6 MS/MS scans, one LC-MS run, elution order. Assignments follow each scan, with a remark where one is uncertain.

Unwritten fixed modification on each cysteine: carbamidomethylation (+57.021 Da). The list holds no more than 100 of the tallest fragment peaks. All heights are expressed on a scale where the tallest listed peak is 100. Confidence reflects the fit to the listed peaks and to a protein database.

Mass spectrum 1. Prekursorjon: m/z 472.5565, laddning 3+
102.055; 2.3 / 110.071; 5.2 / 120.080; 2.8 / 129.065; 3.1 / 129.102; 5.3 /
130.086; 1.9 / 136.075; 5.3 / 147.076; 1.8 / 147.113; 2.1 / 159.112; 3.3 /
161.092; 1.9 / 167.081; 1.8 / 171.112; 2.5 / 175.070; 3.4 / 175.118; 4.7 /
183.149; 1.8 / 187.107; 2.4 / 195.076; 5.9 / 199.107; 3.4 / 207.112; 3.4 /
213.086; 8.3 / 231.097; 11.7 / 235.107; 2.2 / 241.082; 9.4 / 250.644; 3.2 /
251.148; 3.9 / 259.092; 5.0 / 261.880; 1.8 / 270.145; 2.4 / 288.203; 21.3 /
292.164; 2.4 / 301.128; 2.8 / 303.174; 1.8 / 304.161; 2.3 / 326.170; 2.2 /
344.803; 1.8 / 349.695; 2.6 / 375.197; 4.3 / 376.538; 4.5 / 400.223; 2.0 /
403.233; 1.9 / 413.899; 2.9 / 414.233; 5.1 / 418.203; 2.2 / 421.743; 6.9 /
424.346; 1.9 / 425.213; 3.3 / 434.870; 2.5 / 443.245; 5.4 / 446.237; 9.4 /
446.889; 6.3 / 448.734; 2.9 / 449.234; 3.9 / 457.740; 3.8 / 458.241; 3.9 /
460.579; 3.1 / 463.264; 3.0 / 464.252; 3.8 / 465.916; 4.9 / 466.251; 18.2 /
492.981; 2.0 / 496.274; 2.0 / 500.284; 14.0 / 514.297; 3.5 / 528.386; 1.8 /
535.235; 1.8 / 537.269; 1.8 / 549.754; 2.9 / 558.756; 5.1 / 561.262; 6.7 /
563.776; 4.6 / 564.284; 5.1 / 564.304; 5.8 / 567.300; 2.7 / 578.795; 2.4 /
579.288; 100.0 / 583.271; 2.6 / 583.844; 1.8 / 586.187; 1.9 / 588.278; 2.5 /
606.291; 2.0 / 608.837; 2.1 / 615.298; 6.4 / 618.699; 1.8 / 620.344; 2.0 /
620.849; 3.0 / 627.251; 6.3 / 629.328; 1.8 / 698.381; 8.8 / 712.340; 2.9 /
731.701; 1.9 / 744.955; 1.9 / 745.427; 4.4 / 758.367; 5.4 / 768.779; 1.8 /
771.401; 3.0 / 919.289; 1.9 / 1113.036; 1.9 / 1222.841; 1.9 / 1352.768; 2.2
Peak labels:
mz,ion
102.055,a1
136.075,imm Y
175.118,y1
231.097,a2
241.082,b2-H2O
259.092,b2
288.203,y2
579.288,y10++
Proposed peptides: {"EESSATIYCSIR": "very low, 30%"}
Further peaks fit a co-eluting peptide: SSLHYKPTPDLR [z=3] - b2 175.070, y3 403.233, b4 425.213, y4 500.284, b5 588.278, y6 698.381

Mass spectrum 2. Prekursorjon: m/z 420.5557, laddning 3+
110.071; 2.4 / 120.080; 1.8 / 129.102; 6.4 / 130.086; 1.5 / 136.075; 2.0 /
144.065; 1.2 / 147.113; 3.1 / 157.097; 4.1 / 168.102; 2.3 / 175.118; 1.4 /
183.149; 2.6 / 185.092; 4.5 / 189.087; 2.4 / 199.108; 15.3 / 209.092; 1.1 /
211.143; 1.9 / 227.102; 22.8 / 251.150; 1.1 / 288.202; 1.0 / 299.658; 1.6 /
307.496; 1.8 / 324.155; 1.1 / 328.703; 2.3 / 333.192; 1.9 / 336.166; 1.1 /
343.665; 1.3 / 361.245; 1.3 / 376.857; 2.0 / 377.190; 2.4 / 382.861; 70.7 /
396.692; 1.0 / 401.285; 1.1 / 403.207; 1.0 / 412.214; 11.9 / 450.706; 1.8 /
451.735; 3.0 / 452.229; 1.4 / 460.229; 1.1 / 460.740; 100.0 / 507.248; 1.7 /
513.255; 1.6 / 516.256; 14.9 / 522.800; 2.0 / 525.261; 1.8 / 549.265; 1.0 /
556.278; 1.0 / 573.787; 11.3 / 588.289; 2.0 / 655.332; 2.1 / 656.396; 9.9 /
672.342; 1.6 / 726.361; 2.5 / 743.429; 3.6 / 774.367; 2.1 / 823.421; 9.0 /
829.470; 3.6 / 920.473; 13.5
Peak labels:
mz,ion
110.071,imm H
129.102,y1-H2O
130.086,y1-NH3
147.113,y1
183.149,a2
199.108,int. PE-CO
209.092,int. PE-H2O
211.143,b2
227.102,int. PE
299.658,y4++
307.496,y8+++
324.155,int. PEP
333.192,y2
382.861,y10+++
412.214,y7++
452.229,y8-NH3++
460.229,int. PPAGH
460.740,y8++
516.256,y9-H2O++
525.261,y9++
549.265,int. PEPPAG
573.787,y10++
588.289,int. PPAGHQ
655.332,y5
726.361,y6
823.421,y7
920.473,y8
Proposed peptides: {"IPEPPAGHQWK": "high, 99%"}
Error: -0.5 ppm
Intensity explained: 82%

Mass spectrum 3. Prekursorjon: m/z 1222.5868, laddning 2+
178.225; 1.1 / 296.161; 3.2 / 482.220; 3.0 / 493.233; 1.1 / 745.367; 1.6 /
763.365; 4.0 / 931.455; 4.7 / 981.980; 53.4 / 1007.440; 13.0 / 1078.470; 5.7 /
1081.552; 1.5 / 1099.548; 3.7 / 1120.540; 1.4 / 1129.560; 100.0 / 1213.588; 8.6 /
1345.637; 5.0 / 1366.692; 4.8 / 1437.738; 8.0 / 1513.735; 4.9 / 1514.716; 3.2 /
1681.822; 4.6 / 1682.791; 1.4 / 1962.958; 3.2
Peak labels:
mz,ion
296.161,int. PPT
482.220,b5
493.233,y5
763.365,b8
931.455,b10
981.980,y22++
1007.440,y11
1078.470,y12
1099.548,b12
1120.540,y25-H2O++
1129.560,y25++
1213.588,precursor-H2O++
1345.637,y15
1366.692,b15
1437.738,b16
1513.735,y17
1681.822,y19
1962.958,y22
Proposed peptides: {"GEPPTPPSPAPAPAVAPGGSSESSSGR": "fairly high, 90%"}
Error: -1.0 ppm
Intensity explained: 96%

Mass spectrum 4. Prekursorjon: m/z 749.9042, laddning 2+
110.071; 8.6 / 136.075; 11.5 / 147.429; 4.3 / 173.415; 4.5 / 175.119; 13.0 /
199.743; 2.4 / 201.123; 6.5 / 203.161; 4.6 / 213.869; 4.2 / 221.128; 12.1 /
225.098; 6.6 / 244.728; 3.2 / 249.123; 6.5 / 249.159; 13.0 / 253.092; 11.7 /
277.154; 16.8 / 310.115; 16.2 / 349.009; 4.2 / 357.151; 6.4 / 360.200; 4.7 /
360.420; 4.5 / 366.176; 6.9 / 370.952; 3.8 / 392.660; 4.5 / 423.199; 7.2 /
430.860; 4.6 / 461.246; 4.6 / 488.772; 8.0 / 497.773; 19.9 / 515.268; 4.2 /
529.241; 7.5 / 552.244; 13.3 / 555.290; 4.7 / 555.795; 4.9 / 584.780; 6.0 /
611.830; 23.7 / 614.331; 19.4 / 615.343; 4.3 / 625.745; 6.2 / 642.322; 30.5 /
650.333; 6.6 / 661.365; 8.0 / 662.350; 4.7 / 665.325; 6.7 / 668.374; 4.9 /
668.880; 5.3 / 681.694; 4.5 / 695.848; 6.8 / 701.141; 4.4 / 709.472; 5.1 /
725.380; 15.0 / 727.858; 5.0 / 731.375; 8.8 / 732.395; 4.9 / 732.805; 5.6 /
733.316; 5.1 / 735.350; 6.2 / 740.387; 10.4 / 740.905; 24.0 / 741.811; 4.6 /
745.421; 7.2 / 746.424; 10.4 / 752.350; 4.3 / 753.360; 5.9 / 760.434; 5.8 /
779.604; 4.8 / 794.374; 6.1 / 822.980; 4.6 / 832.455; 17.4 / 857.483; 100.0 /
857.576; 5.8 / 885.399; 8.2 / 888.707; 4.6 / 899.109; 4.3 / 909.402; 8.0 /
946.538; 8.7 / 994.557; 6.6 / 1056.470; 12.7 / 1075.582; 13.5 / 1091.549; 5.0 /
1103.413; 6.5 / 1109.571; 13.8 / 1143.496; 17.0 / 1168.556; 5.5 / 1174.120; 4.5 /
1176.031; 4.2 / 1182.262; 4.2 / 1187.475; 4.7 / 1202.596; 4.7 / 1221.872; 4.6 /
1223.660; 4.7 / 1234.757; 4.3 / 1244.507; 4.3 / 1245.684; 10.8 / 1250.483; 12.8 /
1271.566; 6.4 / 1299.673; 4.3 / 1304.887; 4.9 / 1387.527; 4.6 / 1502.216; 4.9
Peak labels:
mz,ion
110.071,imm H
136.075,imm Y
175.119,y1
249.159,a2
277.154,b2
360.200,y4
366.176,int. IDH
461.246,y5
488.772,y10-H2O++
497.773,y10++
555.290,y11++
555.795,y11++ 13C
611.830,y12++
614.331,a5
642.322,b5
661.365,y7
668.374,y13++
668.880,y13++ 13C
740.905,precursor-H2O++
760.434,y8
857.483,y9
1091.549,y11-H2O
1109.571,y11
Proposed peptides: {"YLIDHPVSLTGAGR": "high, 99%"}
Error: -0.1 ppm
Intensity explained: 41%

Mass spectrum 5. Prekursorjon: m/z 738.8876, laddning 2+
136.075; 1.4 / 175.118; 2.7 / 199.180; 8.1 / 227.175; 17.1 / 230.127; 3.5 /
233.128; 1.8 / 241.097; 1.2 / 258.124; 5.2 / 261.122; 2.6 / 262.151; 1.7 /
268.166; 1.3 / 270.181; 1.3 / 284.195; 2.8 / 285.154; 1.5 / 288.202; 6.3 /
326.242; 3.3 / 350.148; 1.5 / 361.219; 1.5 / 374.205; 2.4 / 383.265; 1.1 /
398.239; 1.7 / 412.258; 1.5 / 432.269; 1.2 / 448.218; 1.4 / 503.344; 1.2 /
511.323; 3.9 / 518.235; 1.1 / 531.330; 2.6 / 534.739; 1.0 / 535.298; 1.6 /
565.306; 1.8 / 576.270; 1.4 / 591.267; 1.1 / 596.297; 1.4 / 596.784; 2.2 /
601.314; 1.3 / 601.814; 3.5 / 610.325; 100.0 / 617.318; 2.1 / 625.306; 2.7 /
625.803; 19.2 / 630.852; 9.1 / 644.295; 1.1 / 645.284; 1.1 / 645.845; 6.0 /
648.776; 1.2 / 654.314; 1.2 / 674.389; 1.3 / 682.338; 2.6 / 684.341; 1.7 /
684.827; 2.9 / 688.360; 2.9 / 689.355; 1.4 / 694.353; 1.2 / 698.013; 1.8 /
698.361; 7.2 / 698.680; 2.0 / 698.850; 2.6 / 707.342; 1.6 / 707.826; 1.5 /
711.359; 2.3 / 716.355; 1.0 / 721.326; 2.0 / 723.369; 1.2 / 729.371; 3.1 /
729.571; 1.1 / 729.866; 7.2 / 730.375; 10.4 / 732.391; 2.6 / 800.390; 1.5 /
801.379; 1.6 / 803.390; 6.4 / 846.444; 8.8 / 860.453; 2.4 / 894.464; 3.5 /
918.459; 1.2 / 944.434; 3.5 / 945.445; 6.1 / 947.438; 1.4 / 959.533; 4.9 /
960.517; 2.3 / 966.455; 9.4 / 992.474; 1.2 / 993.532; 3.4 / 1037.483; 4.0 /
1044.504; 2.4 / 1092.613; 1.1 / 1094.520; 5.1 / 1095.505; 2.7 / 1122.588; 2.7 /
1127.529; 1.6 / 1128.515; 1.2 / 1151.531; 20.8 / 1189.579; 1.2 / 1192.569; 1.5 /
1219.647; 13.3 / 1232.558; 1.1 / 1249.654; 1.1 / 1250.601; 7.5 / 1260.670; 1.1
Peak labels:
mz,ion
136.075,imm Y
175.118,y1
230.127,a2
233.128,int. PY-CO
258.124,b2
261.122,int. PY
262.151,y2
270.181,int. GLV
285.154,int. NGL
361.219,y3
374.205,int. PYL
518.235,b4
531.330,y5
601.314,y11-H2O++
601.814,y11-NH3++
610.325,y11++
645.845,y12++
729.866,precursor-H2O++
730.375,precursor-NH3++
732.391,y7
846.444,y8
959.533,y9
1122.588,y10
1219.647,y11
Proposed peptides: {"WAPYLNSNGLVSR": "fairly high, 90%"}
Error: +5.8 ppm
Intensity explained: 44%

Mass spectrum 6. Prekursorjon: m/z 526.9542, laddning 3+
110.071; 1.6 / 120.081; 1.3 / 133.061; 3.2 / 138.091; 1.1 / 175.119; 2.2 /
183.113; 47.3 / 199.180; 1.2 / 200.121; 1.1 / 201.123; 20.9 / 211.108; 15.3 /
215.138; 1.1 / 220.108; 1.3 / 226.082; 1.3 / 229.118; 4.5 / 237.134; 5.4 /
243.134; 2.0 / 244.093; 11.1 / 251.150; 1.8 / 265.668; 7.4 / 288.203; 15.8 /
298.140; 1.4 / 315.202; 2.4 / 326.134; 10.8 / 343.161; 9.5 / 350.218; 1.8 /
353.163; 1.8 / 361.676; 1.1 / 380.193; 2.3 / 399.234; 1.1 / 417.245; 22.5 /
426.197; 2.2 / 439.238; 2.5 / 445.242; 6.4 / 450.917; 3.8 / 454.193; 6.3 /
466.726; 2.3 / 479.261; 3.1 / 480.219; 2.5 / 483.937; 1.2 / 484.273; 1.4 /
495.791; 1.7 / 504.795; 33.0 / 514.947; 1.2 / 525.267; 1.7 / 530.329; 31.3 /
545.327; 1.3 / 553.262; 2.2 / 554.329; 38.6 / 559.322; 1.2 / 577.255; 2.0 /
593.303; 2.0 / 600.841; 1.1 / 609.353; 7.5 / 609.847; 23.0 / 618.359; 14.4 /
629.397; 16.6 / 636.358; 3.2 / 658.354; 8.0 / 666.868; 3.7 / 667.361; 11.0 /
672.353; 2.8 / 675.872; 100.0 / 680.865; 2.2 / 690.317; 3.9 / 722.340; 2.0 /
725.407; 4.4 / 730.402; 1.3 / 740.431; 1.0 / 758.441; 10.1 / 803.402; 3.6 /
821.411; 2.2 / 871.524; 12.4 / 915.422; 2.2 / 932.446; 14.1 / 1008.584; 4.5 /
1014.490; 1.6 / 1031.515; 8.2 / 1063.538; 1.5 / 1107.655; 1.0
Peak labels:
mz,ion
110.071,imm H
175.119,y1
200.121,y3-H2O++
201.123,a2
211.108,b2-H2O
215.138,int. LE-CO
229.118,b2
237.134,int. VH
243.134,int. LE
244.093,int. DQ
251.150,int. HL
265.668,y4++
288.203,y2
315.202,y5++
326.134,b3-H2O
343.161,int. VDQ
350.218,int. VHL
380.193,int. HLE
399.234,y3-H2O
417.245,y3
450.917,y11+++
454.193,b4-H2O
466.726,b8-H2O++
479.261,int. VHLE
480.219,int. DQVH
483.937,y12+++
484.273,y12+++ 13C
495.791,y8-H2O++
504.795,y8++
525.267,b9++
530.329,y4
545.327,y9-H2O++
553.262,b5-H2O
554.329,y9++
609.353,y10-H2O++
609.847,y10-NH3++
618.359,y10++
629.397,y5
666.868,y11-H2O++
667.361,y11-NH3++
675.872,y11++
690.317,b6-H2O
725.407,y12++
740.431,y6-H2O
758.441,y6
803.402,b7-H2O
821.411,b7
871.524,y7
932.446,b8-H2O
1008.584,y8
1031.515,b9-H2O
1107.655,y9
Proposed peptides: {"EVDQVHLEVLELR": "high, 99%"}
Error: -0.3 ppm
Intensity explained: 83%

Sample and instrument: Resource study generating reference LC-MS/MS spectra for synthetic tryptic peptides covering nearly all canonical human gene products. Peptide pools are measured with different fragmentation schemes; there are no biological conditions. Sample conditions: run type: standard. For these spectra the fragmentation method was HCD. No biological sample was used; the peptides were synthesised.